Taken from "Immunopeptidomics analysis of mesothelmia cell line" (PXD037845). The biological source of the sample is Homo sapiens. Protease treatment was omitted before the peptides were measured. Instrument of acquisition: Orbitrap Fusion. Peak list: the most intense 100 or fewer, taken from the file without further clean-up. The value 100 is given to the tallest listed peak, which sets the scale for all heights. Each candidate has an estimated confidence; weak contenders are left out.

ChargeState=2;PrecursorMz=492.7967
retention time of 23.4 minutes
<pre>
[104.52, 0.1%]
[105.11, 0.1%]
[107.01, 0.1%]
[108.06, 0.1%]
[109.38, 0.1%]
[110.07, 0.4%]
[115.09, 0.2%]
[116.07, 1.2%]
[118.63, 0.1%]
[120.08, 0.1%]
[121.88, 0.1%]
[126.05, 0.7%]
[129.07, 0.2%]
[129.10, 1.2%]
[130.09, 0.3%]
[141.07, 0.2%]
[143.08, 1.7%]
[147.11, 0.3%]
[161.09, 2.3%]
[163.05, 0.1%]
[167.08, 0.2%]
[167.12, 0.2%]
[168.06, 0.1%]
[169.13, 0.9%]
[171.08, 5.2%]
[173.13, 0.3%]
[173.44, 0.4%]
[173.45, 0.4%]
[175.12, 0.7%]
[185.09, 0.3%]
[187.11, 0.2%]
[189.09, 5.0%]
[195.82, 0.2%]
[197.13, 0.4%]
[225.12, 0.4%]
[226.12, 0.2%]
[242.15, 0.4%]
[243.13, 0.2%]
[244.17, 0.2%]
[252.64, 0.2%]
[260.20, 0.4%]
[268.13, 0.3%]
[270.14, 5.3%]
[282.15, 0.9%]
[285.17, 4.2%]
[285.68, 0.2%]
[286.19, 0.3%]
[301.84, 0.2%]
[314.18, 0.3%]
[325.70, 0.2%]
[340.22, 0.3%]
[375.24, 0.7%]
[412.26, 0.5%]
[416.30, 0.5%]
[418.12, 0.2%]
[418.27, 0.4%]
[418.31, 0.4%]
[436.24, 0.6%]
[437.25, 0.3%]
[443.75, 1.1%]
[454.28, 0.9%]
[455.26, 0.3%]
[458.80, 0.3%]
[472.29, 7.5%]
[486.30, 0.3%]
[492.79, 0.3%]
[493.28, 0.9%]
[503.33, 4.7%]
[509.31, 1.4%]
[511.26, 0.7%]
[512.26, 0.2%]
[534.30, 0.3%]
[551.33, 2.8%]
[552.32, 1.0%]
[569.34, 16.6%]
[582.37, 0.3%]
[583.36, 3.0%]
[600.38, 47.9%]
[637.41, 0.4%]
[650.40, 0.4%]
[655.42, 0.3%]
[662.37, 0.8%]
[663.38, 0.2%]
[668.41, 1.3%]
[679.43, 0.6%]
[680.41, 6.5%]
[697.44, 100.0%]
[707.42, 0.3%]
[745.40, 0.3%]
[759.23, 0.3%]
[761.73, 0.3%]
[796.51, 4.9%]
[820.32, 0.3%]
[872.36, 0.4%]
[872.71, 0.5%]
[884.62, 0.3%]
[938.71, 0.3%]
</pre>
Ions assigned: 147.11 is y1+ +K; 416.30 is y3+ +LR; 503.33 is y4+ +S; 600.38 is y5+ +P; 697.44 is y6+ +P; 796.51 is y7+ +V; 189.09 is b2+ +ST; 129.10 is y1-H2O+; 130.09 is y1-NH3+; 286.19 is y2-NH3+; 486.30 is y4-NH3+; 582.37 is y5-H2O+; 583.36 is y5-NH3+; 679.43 is y6-H2O+; 680.41 is y6-NH3+; 340.22 is y6-H2O++; 171.08 is b2-H2O+; 270.14 is b3-H2O+; 161.09 is a2+; 492.79 is p++; 167.08 is internal PS-H2O; 169.13 is internal VP-CO; 185.09 is internal PS; 197.13 is internal VP; 282.15 is internal PPS; 454.28 is internal PSLR; 551.33 is internal PPSLR
Likeliest peptide: STVPPSLRK (prob. 0.99)
PTMs: none; Elemental formula: C43H77N13O13; Precursor mass error: +2.5 ppm; Explained intensity: 78%; Observed mass: 983.579 Da; Stretches of unproven order: S1-T2, L7-R8